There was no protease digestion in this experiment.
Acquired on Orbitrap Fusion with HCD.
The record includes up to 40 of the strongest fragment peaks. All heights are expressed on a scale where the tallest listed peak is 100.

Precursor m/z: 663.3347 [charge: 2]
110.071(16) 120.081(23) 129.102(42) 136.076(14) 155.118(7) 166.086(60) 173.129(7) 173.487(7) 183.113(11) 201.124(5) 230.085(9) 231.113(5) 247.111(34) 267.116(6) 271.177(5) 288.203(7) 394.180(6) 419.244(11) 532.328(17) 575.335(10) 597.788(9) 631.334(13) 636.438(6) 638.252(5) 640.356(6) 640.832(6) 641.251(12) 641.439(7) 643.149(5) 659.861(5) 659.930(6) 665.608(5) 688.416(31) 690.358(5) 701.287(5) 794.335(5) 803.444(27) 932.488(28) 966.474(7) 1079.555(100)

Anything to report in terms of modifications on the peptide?
Yes, this peptide carries oxidation on M2.

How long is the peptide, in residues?
The peptide has 11 residues.

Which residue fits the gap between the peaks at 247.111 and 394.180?
The residue mass of phenylalanine (F) is 147.068, which matches the gap of 147.069.

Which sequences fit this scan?
VM(+15.99)FEDGVLMRL
Confidence: 99%

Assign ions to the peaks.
[(288.203, "y2+"), (419.244, "y3+"), (532.328, "y4+"), (688.416, "y6+"), (803.444, "y7+"), (932.488, "y8+"), (1079.555, "y9+"), (247.111, "b2+"), (394.180, "b3+"), (638.252, "b5+"), (794.335, "b7+"), (597.788, "b10++"), (271.177, "y2-NH3+"), (183.113, "b2-CH4SO+"), (631.334, "p-CH4SO++"), (120.081, "Imm-F")]

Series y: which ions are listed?
y2, y3, y4, y6, y7, y8 and y9.